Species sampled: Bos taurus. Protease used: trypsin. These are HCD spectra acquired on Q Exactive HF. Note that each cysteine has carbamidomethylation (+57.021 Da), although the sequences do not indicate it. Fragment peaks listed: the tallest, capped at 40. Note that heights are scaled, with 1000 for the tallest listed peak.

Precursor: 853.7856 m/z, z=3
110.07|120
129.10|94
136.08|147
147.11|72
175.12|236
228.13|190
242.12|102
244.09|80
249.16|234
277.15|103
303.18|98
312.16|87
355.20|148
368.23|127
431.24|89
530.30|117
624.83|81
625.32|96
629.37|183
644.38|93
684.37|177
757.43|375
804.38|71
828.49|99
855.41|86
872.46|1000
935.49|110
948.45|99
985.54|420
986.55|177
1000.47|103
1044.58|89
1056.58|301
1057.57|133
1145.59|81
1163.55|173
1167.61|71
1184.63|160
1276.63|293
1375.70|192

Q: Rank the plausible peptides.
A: YLNSFSHVGTGIVQAIN[Deamidated]QVVQGAR
Confidence: 98%

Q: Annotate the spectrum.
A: H immonium = 110.07 | Y immonium = 136.08 | y1 = 175.12 | int(LN) = 228.13 | int(N[Deamidated]Q) = 244.09 | a2 = 249.16 | b2 = 277.15 | y3 = 303.18 | y4 = 431.24 | y5 = 530.30 | y6 = 629.37 | y7 = 757.43 | y8 = 872.46 | b8 = 948.45 | y9 = 985.54 | y10 = 1056.58 | b11 = 1163.55 | y11-17 = 1167.61 | y11 = 1184.63 | b12 = 1276.63 | b13 = 1375.70

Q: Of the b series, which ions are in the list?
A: b2, b8, b11, b12 and b13.